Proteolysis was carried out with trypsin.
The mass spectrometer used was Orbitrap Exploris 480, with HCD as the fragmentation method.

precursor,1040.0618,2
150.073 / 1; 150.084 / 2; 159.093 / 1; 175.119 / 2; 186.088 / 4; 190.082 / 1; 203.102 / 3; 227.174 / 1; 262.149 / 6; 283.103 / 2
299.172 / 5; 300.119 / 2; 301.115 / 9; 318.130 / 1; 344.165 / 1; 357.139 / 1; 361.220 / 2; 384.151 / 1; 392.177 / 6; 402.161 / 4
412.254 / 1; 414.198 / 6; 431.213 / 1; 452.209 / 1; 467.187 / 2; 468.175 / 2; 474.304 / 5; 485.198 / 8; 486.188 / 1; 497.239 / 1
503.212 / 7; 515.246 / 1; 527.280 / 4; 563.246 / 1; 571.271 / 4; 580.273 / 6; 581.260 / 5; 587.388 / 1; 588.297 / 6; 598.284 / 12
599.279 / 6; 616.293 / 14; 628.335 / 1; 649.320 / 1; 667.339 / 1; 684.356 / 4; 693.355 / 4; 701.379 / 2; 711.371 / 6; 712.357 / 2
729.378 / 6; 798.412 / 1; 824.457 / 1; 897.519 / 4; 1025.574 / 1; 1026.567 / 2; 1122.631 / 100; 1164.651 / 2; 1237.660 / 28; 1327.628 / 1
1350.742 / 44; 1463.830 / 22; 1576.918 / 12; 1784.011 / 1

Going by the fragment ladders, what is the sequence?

For the precursor at m/z 1040.0618 in charge state 2+, the neutral mass is 2078.109 Da.

y ions in order from the C-terminus, measured from water plus a proton (19.018):
y1 175.119: +156.101 = R
y2 262.149: +87.030 = S
y3 361.220: +99.071 = V
y4 474.304: +113.084 = L/I
y5 587.388: +113.084 = L/I
y7 897.519: +310.131 = possibly F + Y
y? 1025.574: +128.055 = possibly Q, or A + G
y? 1122.631: +97.057 = P
y? 1237.660: +115.029 = D
y? 1350.742: +113.082 = L/I
y? 1463.830: +113.088 = L/I
y? 1576.918: +113.088 = L/I
MH+ exceeds the last y ion by 502.20, corresponding to a gap (residues unknown)

Stepping through the b ions from the N-terminus, beginning from a proton (1.007):
b2 203.102: +202.095 = possibly A + M, or C + V, or T + T
b3 318.130: +115.028 = D
b5 503.212: +185.082 = possibly A + N, or G + Q
b6 616.293: +113.081 = L/I
b7 729.378: +113.085 = L/I

Partial sequence: [202.095]D[185.082]LLLDP[128.055][310.131]LLVSR. L stands for leucine or isoleucine, which have the same mass.

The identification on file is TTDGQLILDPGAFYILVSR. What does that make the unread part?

202.095: TT, 202.095 by calculation
185.082: GQ, 185.080 by calculation
128.055: GA, 128.059 by calculation
310.131: FY, 310.132 by calculation
Peptide mass: 2078.105 Da (calculated).

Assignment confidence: high
Identified fragments: y1 = 175.119, GQ internal = 186.088, b2 = 203.102, LI internal = 227.174, y2 = 262.149, GQL internal = 299.172, b3-H2O = 300.119, DGQ internal = 301.115, b3 = 318.130, b4-H2O = 357.139, y3 = 361.220, TDGQ internal = 402.161, GQLI internal = 412.254, DGQL internal = 414.198, y4 = 474.304, b5-H2O = 485.198, b5-NH3 = 486.188, b5 = 503.212, y5 = 587.388, a6 = 588.297, b6-H2O = 598.284, b6 = 616.293, a7 = 701.379, b7-H2O = 711.371, b7-NH3 = 712.357, b7 = 729.378, b8-H2O = 824.457, y7 = 897.519, y9 = 1025.574, y10 = 1122.631, y11 = 1237.660, y12 = 1350.742, y13 = 1463.830, y14 = 1576.918